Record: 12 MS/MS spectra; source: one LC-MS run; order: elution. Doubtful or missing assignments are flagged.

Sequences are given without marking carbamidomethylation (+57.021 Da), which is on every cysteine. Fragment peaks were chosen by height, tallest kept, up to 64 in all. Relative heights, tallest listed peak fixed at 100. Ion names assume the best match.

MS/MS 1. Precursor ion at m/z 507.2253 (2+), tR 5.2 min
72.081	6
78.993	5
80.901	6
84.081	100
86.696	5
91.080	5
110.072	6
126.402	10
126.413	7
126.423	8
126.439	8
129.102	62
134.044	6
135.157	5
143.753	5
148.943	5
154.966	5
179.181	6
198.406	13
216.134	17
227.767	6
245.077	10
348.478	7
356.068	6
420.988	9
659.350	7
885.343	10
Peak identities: immonium K-NH3 at 84.081, y7 at 885.343
Candidate: KGDDM(+15.99)REF
ID confidence: uncertain, 60%

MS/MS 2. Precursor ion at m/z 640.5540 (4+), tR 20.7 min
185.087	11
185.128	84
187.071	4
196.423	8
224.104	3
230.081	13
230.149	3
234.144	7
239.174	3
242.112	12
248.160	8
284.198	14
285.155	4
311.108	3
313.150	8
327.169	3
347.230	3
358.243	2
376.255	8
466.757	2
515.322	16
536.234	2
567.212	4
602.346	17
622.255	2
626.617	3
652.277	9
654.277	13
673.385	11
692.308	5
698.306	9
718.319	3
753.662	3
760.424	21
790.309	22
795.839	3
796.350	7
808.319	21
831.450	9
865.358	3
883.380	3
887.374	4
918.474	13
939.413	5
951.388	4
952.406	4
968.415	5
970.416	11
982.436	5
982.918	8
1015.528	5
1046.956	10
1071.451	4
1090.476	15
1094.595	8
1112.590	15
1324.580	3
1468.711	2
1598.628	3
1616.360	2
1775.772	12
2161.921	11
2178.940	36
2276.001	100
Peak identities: none
Candidate: unassigned

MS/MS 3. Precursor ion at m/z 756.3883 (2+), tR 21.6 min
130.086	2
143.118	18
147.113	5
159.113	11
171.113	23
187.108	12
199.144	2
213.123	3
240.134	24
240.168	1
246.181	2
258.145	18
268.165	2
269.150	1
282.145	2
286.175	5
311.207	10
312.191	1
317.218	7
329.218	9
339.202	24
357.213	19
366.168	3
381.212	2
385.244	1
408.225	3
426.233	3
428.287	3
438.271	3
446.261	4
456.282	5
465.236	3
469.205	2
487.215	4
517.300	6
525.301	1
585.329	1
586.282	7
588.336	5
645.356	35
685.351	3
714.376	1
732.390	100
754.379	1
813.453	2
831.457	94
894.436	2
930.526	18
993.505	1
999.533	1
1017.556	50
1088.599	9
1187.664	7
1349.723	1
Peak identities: none
Candidate: unidentified

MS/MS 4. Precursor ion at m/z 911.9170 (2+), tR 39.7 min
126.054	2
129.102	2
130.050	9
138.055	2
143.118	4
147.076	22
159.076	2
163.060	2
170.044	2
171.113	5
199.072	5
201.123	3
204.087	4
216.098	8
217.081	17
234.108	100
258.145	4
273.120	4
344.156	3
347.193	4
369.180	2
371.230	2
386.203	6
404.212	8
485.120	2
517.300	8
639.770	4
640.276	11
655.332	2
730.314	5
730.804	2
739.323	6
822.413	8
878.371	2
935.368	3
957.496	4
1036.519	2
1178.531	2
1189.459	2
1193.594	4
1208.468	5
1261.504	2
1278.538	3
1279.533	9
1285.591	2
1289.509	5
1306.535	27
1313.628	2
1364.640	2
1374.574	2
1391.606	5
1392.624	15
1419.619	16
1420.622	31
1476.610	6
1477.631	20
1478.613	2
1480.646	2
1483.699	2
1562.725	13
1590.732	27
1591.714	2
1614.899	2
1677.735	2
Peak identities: none
Candidate: no peptide assigned

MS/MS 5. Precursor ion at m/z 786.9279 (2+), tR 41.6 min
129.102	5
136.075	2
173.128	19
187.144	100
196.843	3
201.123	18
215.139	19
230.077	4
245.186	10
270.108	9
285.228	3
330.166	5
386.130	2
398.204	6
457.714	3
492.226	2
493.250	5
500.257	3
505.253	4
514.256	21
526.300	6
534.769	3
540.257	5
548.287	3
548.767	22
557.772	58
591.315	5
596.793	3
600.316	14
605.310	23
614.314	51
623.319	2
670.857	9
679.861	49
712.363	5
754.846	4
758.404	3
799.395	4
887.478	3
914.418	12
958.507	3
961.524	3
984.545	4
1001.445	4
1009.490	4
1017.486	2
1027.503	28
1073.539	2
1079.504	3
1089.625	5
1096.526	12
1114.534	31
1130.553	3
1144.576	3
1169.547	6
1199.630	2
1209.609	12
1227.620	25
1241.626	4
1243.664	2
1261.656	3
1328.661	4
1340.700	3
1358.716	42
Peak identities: none
Candidate: unidentified

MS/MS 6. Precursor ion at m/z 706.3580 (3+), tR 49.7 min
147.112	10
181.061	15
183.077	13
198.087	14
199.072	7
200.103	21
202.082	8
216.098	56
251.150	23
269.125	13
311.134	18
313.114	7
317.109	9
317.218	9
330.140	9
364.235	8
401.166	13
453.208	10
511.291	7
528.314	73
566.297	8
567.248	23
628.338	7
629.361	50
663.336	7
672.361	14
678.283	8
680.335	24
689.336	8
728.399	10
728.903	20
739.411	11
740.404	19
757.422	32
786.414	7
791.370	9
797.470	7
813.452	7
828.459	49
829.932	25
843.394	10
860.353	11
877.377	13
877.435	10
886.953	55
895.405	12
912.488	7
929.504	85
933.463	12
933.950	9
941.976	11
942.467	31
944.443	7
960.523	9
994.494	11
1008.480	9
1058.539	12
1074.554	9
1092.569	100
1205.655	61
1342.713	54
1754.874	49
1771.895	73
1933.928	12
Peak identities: none
Candidate: unknown

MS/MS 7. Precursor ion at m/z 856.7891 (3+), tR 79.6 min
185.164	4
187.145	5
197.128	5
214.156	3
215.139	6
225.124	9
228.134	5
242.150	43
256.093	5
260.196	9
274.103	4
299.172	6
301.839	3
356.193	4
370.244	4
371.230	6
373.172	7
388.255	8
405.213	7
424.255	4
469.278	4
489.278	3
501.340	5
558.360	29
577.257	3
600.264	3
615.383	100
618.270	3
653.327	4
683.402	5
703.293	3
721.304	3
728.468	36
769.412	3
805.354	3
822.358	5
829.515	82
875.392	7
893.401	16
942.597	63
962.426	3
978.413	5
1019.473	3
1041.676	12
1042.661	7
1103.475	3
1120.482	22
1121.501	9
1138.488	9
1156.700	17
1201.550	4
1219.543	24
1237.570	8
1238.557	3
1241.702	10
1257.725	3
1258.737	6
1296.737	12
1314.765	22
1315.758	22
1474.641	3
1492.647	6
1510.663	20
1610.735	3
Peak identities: y6 at 728.468, y11-H2O+i at 1315.758, y11-H2O at 1314.765, y2 at 260.196, b7(2+) at 373.172, y4 at 501.340, y3(2+) at 187.145
Candidate: GDRITSDAVSSFLRDGYVQQLLK
ID confidence: outside chance, 35%

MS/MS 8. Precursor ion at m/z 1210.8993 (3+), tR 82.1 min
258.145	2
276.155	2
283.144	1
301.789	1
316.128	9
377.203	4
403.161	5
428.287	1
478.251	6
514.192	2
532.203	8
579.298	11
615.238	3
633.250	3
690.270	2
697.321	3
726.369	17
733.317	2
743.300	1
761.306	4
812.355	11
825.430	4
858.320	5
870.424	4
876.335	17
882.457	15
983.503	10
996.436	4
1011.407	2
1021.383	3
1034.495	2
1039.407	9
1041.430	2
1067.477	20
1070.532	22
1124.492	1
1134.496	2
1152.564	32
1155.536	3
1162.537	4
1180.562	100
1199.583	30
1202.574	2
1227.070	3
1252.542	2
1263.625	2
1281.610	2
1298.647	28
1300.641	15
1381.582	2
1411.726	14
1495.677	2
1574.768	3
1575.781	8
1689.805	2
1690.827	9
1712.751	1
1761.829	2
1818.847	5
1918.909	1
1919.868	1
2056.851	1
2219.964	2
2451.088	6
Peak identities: none
Candidate: no reliable match

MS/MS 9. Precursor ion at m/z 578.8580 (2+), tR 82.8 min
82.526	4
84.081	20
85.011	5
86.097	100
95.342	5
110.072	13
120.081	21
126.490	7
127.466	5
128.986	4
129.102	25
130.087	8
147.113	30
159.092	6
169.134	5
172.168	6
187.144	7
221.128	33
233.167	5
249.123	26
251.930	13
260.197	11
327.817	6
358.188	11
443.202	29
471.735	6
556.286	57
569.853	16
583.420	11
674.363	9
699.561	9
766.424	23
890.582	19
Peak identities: none
Candidate: unidentified

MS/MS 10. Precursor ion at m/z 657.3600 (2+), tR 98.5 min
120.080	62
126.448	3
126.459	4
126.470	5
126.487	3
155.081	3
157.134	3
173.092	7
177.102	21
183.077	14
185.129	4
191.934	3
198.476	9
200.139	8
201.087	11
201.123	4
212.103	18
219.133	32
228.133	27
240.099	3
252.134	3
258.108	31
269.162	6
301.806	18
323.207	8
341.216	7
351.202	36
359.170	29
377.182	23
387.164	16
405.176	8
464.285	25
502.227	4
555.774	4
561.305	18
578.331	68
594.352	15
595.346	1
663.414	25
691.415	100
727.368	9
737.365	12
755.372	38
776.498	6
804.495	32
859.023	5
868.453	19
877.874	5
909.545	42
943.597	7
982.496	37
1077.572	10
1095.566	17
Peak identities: none
Candidate: none found

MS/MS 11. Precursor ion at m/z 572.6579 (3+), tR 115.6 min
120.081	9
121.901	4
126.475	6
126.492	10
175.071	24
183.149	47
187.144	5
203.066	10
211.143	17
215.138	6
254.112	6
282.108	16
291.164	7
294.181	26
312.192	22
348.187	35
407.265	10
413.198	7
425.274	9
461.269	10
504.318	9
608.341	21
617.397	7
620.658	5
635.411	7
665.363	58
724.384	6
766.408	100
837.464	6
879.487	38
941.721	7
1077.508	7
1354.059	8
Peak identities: none
Candidate: no reliable match

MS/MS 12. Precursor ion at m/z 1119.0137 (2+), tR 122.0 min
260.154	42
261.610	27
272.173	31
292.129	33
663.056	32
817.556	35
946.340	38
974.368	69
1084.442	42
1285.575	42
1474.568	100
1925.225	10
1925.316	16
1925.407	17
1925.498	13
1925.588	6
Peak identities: none
Candidate: unassigned

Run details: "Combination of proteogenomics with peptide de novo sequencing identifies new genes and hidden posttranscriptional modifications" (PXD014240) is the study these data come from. The analysed material came from Sordaria macrospora. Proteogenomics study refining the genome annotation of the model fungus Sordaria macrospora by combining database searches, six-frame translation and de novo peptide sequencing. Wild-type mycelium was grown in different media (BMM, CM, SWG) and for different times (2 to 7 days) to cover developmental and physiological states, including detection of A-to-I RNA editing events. The sample: strain: R19027 (wild type); genotype: wild type; genome: PRJNA391581; material: mycelium; time: 7 days; medium: BMM liquid medium; method: trypsin digestion, pH 8. The proteins were cleaved with trypsin.